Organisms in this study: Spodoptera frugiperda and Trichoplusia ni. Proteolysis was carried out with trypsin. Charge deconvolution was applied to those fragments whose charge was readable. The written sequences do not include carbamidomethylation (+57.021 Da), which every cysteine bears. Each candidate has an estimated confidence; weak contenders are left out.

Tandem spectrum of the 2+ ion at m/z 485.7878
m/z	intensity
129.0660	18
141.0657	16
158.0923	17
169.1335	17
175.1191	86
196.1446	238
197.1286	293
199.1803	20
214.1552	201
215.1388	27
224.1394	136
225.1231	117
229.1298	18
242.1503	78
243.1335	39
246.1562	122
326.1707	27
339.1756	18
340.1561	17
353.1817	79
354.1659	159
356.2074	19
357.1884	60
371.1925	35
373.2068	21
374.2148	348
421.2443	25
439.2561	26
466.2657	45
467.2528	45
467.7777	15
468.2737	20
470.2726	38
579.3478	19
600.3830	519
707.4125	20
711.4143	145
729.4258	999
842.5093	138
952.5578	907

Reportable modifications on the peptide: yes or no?
No, there is none to report.

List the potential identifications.
* QLELLQAR (confidence 0.99)

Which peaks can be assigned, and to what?
729.4258 y6, 600.3830 y5, 374.2148 y3, 214.1552 a2, 354.1659 b3-NH3, 711.4143 y6-H2O, 842.5093 y7, 224.1394 b2-H2O, 246.1562 y2, 225.1231 b2-NH3, 175.1191 y1, 353.1817 b3-H2O, 242.1503 b2, 357.1884 y3-NH3, 467.2528 b4-NH3, 466.2657 b4-H2O, 243.1335 int(LE), 470.2726 y4-NH3, 371.1925 b3, 215.1388 int(LE-CO), 707.4125 b6-H2O, 579.3478 b5-H2O, 356.2074 y6-H2O^2+, 229.1298 y2-NH3, 158.0923 y1-NH3

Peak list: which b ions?
b2 and b3.

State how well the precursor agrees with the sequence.
theoretical_mz=485.7876; error=+0.3 ppm.

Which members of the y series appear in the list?
y1, y2, y3, y5, y6 and y7.